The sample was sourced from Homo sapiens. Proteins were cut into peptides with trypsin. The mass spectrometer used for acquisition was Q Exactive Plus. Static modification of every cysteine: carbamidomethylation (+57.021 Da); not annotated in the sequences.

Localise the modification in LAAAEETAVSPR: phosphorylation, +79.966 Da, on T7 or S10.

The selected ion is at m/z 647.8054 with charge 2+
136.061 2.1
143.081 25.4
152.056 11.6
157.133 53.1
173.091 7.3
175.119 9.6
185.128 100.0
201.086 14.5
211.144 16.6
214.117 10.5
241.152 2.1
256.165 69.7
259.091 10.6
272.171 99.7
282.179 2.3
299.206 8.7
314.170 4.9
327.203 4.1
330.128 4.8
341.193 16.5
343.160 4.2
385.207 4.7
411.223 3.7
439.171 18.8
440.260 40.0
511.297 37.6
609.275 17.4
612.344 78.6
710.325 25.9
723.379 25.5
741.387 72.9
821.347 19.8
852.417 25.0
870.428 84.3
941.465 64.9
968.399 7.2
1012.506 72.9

The peptide is LAAAEETAVS(+79.97)PR, with the modification on S10. The modification must be on S10, not on T7, to fit y3 at 439.171 and y5 at 609.275.

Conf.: secure
Peak assignments: y1 at 175.119 | y2 at 272.171 | y3 at 439.171 | y5 at 609.275 | y6 at 710.325 | y8 at 968.399 | b2 at 185.128 | b3 at 256.165 | b4 at 327.203 | y3-H3PO4 at 341.193 | y4-H3PO4 at 440.260 | y5-H3PO4 at 511.297 | y6-H3PO4 at 612.344 | y7-H3PO4 at 741.387 | y7-H2O at 821.347 | y8-H3PO4 at 870.428 | y9-H3PO4 at 941.465 | y10-H3PO4 at 1012.506 | a2 at 157.133 | a4 at 299.206 | AA internal at 143.081 | TA internal at 173.091 | AE internal at 201.086 | AAA internal at 214.117 | EE internal at 259.091 | AEE internal at 330.128 | AAAE internal at 343.160